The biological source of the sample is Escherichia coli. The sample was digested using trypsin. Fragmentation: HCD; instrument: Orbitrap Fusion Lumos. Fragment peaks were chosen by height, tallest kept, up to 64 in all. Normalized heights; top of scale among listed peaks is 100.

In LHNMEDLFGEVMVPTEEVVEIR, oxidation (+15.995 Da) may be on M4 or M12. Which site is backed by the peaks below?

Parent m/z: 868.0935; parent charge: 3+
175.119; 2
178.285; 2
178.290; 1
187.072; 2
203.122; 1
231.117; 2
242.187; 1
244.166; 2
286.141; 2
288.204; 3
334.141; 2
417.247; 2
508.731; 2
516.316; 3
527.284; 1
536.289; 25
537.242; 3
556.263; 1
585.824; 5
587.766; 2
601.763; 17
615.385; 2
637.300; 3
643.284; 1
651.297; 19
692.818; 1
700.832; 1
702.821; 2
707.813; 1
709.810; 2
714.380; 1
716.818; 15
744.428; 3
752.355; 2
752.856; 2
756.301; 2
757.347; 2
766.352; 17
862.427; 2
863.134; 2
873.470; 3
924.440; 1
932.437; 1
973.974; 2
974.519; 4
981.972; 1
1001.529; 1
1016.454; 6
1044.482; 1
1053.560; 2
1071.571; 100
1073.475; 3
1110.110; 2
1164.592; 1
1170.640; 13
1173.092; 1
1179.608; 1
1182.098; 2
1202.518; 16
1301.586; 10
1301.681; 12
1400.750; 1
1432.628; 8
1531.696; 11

The modification is on M4: LHNM[Oxidation]EDLFGEVMVPTEEVVEIR. Supporting ion data: b10(2+) at 601.763, b11(2+) at 651.297 and b10 at 1202.518. Fit: M4, not M12.

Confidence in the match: secure, 99%
Ions assigned: 1071.571 = y9, 536.289 = y9(2+), 651.297 = b11(2+), 766.352 = b13(2+), 601.763 = b10(2+), 1202.518 = b10, 716.818 = b12(2+), 1170.640 = y10, 1301.681 = y11, 1531.696 = b13, 1301.586 = b11, 1432.628 = b12, 1016.454 = b8, 585.824 = y10(2+), 974.519 = y8, 288.204 = y2, 744.428 = y6, 1073.475 = b9, 873.470 = y7, 537.242 = b9(2+), 516.316 = y4, 417.247 = y3, 756.301 = b6, 187.072 = internal GE, 1053.560 = y9-H2O, 757.347 = b13-H2O(2+), 615.385 = y5, 175.119 = y1, 508.731 = b8(2+), 334.141 = internal FGE, 231.117 = internal VM, 286.141 = internal GEV, 203.122 = internal VM-CO, 1400.750 = y12, 707.813 = b12-H2O(2+), 527.284 = y9-H2O(2+), 556.263 = internal PTEEV